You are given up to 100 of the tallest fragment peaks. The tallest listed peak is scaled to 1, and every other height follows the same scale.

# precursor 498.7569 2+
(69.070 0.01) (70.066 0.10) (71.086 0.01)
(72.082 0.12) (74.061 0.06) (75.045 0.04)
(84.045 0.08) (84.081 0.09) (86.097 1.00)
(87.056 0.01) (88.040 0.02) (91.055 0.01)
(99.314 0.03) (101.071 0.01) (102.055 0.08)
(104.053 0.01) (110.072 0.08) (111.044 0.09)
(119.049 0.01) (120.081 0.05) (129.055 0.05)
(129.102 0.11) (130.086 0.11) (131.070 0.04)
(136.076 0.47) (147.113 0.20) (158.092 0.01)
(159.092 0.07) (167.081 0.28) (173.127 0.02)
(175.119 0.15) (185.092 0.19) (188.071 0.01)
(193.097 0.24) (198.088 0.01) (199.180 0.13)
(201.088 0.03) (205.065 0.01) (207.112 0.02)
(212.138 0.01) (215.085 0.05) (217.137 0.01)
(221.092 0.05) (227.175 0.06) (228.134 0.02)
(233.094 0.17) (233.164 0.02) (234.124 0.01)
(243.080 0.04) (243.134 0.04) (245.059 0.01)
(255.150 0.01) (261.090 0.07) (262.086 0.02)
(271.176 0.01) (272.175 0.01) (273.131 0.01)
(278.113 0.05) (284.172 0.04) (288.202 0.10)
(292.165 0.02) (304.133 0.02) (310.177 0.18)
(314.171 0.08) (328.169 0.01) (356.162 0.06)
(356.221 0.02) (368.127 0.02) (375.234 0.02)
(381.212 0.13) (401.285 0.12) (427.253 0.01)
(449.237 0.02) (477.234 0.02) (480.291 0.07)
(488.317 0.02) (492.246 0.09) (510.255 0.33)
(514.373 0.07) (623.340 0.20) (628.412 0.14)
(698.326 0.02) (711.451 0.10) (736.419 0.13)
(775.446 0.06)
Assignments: 86.097: imm L/I; 136.076: imm Y; 510.255: y4+; 147.113: y1+; 623.340: y5+; 310.177: y2+; 233.094: a2+; 736.419: y6+; 199.180: int(LI-CO); 381.212: y3+; 130.086: y1-NH3+; 129.102: y1-H2O+; 492.246: y4-H2O+; 84.081: imm K-NH3; 84.045: imm E-H2O; 102.055: a1+; 314.171: int(IEA); 261.090: b2+; 227.175: int(LI); 356.162: b3-H2O+; 243.080: b2-H2O+; 243.134: int(IE); 201.088: int(EA); 292.165: y2-H2O+; 477.234: int(IEAY); 104.053: imm M; 427.253: int(LIEA)
Rank 1: EMLIEAYK
Estimated confidence: 99%
Other possibilities: n/a
Modifications: none; Theoretical neutral mass: 995.4998 Da; Error: -0.5 ppm; Intensity explained: 58%; Species: Saccharomyces cerevisiae; Residues whose order the peaks leave open: E1-M2

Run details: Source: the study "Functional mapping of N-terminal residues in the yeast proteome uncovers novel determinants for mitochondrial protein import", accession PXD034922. Organism(s): Saccharomyces cerevisiae. Conditions of this sample: strain: BY4741; material: cells; genotype: ARD1-protein A tagged; treatment: bait Ard1p (NatA); extract: IgG affinity purification of translating ribosomes (sel-TRAP). Enzymatic digestion was performed using trypsin. MS/MS on Q Exactive, fragmentation by HCD.